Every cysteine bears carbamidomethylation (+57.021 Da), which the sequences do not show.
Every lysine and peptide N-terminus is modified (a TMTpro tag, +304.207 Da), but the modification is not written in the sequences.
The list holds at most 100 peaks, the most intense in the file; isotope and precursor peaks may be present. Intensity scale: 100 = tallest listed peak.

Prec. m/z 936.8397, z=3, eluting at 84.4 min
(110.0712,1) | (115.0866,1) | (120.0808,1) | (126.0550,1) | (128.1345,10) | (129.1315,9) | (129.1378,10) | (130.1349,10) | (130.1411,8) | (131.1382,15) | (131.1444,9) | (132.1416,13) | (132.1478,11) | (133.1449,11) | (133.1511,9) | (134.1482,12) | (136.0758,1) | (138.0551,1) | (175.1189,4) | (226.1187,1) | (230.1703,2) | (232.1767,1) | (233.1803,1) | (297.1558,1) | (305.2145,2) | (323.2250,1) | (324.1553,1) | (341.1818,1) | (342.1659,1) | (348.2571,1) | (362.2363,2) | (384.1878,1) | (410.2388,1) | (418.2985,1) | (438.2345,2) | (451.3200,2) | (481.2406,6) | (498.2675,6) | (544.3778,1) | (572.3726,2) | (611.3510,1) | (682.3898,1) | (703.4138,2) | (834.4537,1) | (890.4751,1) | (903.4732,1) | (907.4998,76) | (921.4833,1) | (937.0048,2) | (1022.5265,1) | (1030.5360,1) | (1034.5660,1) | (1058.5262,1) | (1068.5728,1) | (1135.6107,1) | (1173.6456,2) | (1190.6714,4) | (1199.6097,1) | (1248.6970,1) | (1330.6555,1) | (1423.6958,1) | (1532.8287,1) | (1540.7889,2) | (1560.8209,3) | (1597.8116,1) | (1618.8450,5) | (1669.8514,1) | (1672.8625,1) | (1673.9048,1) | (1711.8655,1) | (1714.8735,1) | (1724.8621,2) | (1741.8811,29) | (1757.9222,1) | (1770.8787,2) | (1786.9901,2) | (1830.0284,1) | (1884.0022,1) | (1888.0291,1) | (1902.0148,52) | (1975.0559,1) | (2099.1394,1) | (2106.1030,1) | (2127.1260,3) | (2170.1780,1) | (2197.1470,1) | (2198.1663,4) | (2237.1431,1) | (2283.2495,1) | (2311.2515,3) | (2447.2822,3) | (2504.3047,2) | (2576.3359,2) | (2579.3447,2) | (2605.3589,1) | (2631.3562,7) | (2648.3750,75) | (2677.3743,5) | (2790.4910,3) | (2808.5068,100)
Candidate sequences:
- GPIMMSLRPGSELLDPQALPPER - high
Formula: C117[13C]7H207N31[15N]2O36S2
Theoretical neutral mass: 2807.4998 Da
Precursor error: -0.9 ppm
Backbone bonds with an ion: 15 of 22
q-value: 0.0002
Observed mass: 2807.497 Da
Labelled peaks:
128.1345	tag reporter
129.1315	tag reporter
129.1378	tag reporter
130.1349	tag reporter
130.1411	tag reporter
131.1382	tag reporter
131.1444	tag reporter
132.1416	tag reporter
132.1478	tag reporter
133.1449	tag reporter
133.1511	tag reporter
134.1482	tag reporter
175.1189	y1
226.1187	int. PQ
297.1558	int. PQA
305.2145	intact tag
324.1553	int. PPE
362.2363	b1
384.1878	y3-NH3
410.2388	int. PQAL
481.2406	y4-NH3
498.2675	y4
544.3778	a3
572.3726	b3
611.3510	y5
682.3898	y6
703.4138	b4
834.4537	b5
890.4751	y8-NH3
903.4732	b6-H2O
907.4998	y8
921.4833	b6
1022.5265	y9
1034.5660	b7
1135.6107	y10
1173.6456	b8-NH3
1190.6714	b8
1248.6970	y11
1532.8287	a12
1560.8209	b12
1618.8450	y15
1673.9048	b13
1757.9222	y16-NH3
1786.9901	b14
1884.0022	b15-H2O
1888.0291	y17
1902.0148	b15
1975.0559	y18
2099.1394	a17
2106.1030	y19
2127.1260	b17
2170.1780	a18
2198.1663	b18
2237.1431	y20
2283.2495	a19
2311.2515	b19
2447.2822	y22
2808.5068	precursor

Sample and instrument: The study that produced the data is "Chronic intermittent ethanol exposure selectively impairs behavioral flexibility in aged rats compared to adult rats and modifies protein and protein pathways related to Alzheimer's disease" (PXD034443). Derived from Rattus norvegicus. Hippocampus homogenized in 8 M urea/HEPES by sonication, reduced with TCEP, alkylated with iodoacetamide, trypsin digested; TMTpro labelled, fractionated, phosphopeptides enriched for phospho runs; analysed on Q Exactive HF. The sample: material: hippocampus; time: aged (70 weeks old at start); tmt mix: ethanol gavage and water gavage rats; fraction: 8. The digesting enzyme was trypsin. The instrument was Q Exactive HF.